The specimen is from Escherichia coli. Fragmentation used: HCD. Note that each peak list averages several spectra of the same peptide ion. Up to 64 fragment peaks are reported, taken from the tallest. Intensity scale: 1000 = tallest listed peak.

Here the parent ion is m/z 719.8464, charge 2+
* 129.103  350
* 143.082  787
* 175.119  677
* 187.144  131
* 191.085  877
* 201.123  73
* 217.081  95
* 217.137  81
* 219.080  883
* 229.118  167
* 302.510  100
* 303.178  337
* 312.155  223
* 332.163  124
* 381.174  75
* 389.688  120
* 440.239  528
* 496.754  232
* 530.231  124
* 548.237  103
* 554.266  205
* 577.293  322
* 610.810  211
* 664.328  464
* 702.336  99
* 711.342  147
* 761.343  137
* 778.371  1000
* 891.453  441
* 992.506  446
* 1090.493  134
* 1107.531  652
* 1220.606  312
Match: SMLDTINSHHQR
Estimated probability: 0.99
Mods: none
Molecular formula: C58H95N21O20S
Calculated mass: 1437.6783 Da
Explained intensity: 83%
Backbone bonds with an ion: 10 of 11
Assigned peaks: 778.371 (y6), 219.080 (b2), 191.085 (a2), 175.119 (y1), 1107.531 (y9), 440.239 (y3), 664.328 (y5), 992.506 (y8), 891.453 (y7), 303.178 (y2), 577.293 (y4), 1220.606 (y10), 496.754 (y8^2), 610.810 (y10^2), 554.266 (y9^2), 229.118 (LD internal), 711.342 (prec-NH3^2), 761.343 (y6-NH3), 1090.493 (y9-NH3), 530.231 (b5-H2O), 332.163 (b3), 389.688 (y6^2), 548.237 (b5), 217.081 (DT internal), 381.174 (y6-NH3^2), 201.123 (LD-CO internal)